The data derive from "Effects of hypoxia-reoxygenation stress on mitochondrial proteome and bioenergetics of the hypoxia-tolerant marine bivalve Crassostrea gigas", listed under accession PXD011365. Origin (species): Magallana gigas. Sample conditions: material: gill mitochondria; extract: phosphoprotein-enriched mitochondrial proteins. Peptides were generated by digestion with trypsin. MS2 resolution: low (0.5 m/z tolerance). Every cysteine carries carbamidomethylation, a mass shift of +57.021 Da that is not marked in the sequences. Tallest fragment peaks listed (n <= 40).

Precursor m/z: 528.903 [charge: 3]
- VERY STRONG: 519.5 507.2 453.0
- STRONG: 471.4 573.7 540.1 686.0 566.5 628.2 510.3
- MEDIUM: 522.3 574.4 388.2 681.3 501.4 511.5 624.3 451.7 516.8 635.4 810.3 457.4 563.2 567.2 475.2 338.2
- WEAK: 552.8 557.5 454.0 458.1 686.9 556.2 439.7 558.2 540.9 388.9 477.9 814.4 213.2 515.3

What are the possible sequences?
YRENPDEDIDYR (99%)

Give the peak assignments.
338.2 y2; 388.2 b6++; 453.0 y3 or b7++; 501.4 b8-H2O++; 510.3 b8++; 563.2 b4; 567.2 b9++; 624.3 b10++ or y10-H2O++; 681.3 y5; 810.3 y6

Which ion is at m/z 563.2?
Assignment for m/z 563.2: b4, i.e. the first 4 residues (YREN), charge 1+.

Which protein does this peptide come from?
Protein kinase domain-containing protein (A0A8W8K1H9), residues 290 to 301 (not unique: other genes encoding it, 6).

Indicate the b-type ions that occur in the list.
b4, b6, b8 and b9.